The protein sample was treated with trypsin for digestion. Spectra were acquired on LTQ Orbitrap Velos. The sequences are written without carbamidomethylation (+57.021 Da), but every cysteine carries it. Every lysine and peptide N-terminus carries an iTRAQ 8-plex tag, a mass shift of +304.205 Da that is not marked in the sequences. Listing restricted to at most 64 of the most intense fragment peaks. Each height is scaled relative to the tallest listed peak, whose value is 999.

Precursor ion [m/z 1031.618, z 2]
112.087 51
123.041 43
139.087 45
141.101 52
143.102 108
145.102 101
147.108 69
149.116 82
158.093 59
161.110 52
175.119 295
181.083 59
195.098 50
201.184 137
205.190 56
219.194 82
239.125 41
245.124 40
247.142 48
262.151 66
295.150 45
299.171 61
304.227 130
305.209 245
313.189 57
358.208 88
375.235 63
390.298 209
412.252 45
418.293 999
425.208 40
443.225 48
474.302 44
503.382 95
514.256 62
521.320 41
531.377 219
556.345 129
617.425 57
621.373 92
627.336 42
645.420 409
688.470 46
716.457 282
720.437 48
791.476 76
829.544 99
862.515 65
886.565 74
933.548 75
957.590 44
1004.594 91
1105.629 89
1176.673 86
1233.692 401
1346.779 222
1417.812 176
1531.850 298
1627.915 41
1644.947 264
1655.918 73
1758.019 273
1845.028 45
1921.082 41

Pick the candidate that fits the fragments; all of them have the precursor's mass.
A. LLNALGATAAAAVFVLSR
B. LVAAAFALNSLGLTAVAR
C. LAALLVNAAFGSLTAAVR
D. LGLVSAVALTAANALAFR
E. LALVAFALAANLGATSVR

Result: A, LLNALGATAAAAVFVLSR. Matched ions (b and y): 24 for A, 3 for B, 3 for C, 3 for D and 3 for E.

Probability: 0.99
Peak assignments: 112.09 immonium R-NH3; 158.09 y(1)-NH3; 175.12 y(1); 245.12 y(2)-NH3; 247.14 internal VF; 262.15 y(2); 299.17 internal LNA; 313.19 internal ALGA; 358.21 y(3)-NH3; 375.24 y(3); 390.30 a(1); 412.25 internal LNAL; 418.29 b(1); 474.30 y(4); 503.38 a(2); 531.38 b(2); 617.43 a(3); 621.37 y(5); 645.42 b(3); 716.46 b(4); 720.44 y(6); 791.48 y(7); 829.54 b(5); 862.52 y(8); 886.57 b(6); 933.55 y(9); 957.59 b(7); 1004.59 y(10); 1105.63 y(11); 1176.67 y(12); 1233.69 y(13); 1346.78 y(14); 1417.81 y(15); 1531.85 y(16); 1627.92 y(17)-NH3; 1644.95 y(17)